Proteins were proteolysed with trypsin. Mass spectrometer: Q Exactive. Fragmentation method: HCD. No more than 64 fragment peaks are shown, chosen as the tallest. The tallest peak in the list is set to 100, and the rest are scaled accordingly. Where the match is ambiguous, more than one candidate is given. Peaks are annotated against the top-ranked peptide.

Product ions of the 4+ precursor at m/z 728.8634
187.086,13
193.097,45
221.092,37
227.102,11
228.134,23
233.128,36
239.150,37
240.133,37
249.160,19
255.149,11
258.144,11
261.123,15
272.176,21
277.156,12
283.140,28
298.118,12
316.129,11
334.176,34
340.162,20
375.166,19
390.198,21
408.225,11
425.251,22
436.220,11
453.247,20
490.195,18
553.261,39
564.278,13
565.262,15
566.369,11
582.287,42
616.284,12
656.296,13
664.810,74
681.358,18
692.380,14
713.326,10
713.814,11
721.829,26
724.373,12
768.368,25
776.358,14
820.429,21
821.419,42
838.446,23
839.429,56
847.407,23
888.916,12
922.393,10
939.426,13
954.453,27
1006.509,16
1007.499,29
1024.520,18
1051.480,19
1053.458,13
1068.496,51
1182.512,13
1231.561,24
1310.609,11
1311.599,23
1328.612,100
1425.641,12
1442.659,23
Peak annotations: 1328.612 y11 | 664.810 y11 2+ | 839.429 y7 | 1068.496 y9 | 193.097 int(GY-CO) | 582.287 int(PGQGLE) | 821.419 b8-NH3 | 553.261 y4 | 240.133 b2-NH3 | 239.150 b2-H2O | 221.092 int(GY) | 233.128 int(PY-CO) | 334.176 int(IGY) | 1007.499 b9-NH3 | 283.140 int(PGQ) | 954.453 y8 | 721.829 y12 2+ | 1231.561 y10 | 1442.659 y12 | 228.134 int(IN) | 838.446 b8 | 390.198 y3 | 820.429 b8-H2O | 340.162 int(PGQG) | 453.247 int(PGQGL) | 249.160 int(YI-CO) | 375.166 int(NPY) | 1051.480 y9-NH3 | 681.358 y5 | 1024.520 b9 | 490.195 int(PYND) | 1006.509 b9-H2O | 261.123 int(PY) | 692.380 b7-NH3 | 656.296 y11-NH3 2+ | 616.284 y10 2+ | 1425.641 y12-NH3 | 298.118 int(EW-H2O) | 277.156 int(YI) | 316.129 int(EW) | 258.144 y2-H2O | 1310.609 y11-H2O
Leading candidate: QKPGQGLEWIGYINPYNDGTKYNEK (very likely)
Modifications: none
Mass error: +3.6 ppm
Explained intensity: 78%
Cleavages seen: 11 of 24
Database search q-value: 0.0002
Order not shown by the fragments: Q1-E8, I10-I13, G19-T20, N23-K25